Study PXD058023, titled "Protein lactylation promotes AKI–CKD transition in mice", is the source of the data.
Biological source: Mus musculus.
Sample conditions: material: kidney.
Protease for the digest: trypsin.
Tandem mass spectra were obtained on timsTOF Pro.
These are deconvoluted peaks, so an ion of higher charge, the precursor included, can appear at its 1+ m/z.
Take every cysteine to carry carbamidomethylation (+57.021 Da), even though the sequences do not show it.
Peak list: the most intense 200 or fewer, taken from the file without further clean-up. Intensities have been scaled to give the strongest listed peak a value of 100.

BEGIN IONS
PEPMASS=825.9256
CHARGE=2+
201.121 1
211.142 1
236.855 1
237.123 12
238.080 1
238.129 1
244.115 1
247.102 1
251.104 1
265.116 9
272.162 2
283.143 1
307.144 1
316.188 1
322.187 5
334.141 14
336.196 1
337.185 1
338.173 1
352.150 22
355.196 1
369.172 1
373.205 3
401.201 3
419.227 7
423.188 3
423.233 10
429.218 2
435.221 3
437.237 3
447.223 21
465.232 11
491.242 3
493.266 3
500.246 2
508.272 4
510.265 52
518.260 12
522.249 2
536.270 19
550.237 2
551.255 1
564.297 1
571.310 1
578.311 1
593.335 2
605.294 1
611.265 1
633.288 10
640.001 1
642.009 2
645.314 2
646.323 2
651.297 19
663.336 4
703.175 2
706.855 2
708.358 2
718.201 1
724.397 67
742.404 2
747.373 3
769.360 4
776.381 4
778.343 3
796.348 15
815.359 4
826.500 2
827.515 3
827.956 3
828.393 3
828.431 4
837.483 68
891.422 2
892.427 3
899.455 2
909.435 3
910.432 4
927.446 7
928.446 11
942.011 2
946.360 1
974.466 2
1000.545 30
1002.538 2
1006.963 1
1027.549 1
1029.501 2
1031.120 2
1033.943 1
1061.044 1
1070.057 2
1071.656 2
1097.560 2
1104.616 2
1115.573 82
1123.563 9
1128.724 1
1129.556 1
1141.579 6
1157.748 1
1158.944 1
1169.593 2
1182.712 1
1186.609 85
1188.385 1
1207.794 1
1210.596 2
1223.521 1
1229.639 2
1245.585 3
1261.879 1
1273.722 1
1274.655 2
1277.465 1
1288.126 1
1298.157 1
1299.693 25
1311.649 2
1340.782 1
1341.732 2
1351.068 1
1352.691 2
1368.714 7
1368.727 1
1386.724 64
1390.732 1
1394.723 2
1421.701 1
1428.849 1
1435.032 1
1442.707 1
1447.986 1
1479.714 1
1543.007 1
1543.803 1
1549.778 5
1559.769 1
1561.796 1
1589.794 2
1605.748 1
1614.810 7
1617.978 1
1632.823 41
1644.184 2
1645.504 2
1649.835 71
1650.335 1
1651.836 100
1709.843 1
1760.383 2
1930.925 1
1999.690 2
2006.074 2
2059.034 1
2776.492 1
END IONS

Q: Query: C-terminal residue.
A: Arginine [R].

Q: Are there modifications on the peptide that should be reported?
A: Yes, it carries hydroxyisobutyrylation on K9.

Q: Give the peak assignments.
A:
y2 +FR 322.187
y3 +T 423.233
y4 +S 510.265
y5 +K(hib) 724.397
y6 +L 837.483
y7 +Y 1000.545
y8 +D 1115.573
y9 +A 1186.609
y10 +L 1299.693
y11 +S 1386.724
y12 +Y 1549.778
b2 +TY 265.116
b3 +S 352.150
b4 +L 465.232
b5 +A 536.270
b6 +D 651.297
b8 +YL 927.446
b9 +K(hib) 1141.579
y8-18 1097.560
y9-17 1169.593
y11-18 1368.714
b3-18 334.141
b4-18 447.223
b5-18 518.260
b6-18 633.288
b7-18 796.348
b8-18 909.435
b9-18 1123.563
b10-18 1210.596
b11-18 1311.649
a2 237.123
a4 437.237
a5 508.272
a8 899.455
int SL 201.121
int YS 251.104
int SLA 272.162
int YSLA 435.221
a2 isotope 238.129

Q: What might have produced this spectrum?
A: TYSLADYLK(hib)STFR, highly likely

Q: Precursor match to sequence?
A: Referenced to the computed m/z of 825.9223, the error is +4.0 ppm.

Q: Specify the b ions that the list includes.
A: b2, b3, b4, b5, b6, b8 and b9.